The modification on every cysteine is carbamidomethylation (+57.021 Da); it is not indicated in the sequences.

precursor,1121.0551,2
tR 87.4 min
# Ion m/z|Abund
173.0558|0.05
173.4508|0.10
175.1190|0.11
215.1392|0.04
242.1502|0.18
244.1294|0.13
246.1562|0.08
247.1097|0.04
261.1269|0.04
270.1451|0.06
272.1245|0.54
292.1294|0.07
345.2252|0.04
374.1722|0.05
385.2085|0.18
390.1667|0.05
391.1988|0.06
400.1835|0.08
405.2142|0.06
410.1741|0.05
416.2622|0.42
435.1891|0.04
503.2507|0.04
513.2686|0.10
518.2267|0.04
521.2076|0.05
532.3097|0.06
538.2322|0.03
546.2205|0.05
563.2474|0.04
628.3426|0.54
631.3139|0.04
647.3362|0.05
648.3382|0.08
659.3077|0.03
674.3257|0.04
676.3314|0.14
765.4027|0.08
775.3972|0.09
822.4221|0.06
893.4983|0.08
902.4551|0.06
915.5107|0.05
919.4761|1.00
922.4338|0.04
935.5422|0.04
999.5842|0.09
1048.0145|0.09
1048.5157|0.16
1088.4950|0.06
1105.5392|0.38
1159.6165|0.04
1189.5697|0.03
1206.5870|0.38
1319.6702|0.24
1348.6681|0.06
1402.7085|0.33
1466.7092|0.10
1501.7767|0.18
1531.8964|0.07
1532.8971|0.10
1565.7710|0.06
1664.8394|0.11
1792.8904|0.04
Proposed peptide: DGVIQYVM[+15.9949]LTGEPGHPDAVAR
ID confidence: 99%
Other possibilities: nothing close
Elemental formula: C97H153N27O32S | Explained intensity: 81% | Cleavages seen: 18 of 20 | Species: Fusobacterium nucleatum | Precursor neutral mass: 2240.096 Da | Order taken from the database: D1-G2, P16-D17
Peak labels: 173.0558 b2, 175.1190 y1, 215.1392 internal LT, 242.1502 internal IQ, 244.1294 a3, 246.1562 y2, 247.1097 internal VM[+15.9949], 261.1269 internal M[+15.9949]L, 272.1245 b3, 292.1294 internal QY, 345.2252 y3, 385.2085 b4, 391.1988 internal QYV, 405.2142 internal IQY, 410.1741 internal YVM[+15.9949], 416.2622 y4, 513.2686 b5, 538.2322 internal QYVM[+15.9949], 628.3426 y6, 648.3382 a6, 659.3077 b6-NH3, 676.3314 b6, 765.4027 y7, 775.3972 b7, 822.4221 y8, 902.4551 y9-NH3, 919.4761 y9, 922.4338 b8, 1048.5157 y10, 1105.5392 y11, 1189.5697 y12-NH3, 1206.5870 y12, 1319.6702 y13, 1402.7085 y14-CH4SO, 1466.7092 y14, 1501.7767 y15-CH4SO, 1565.7710 y15, 1664.8394 y16-CH4SO, 1792.8904 y17-CH4SO

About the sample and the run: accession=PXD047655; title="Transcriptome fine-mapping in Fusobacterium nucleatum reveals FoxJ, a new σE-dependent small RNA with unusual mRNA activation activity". Sample: Fusobacterium nucleatum subsp. nucleatum ATCC 23726. The sample: strain: ATCC 23726; material: cells; genome: NZ_CP028109.1. Protein digestion was performed with trypsin. Spectra were recorded on Orbitrap Fusion using HCD fragmentation.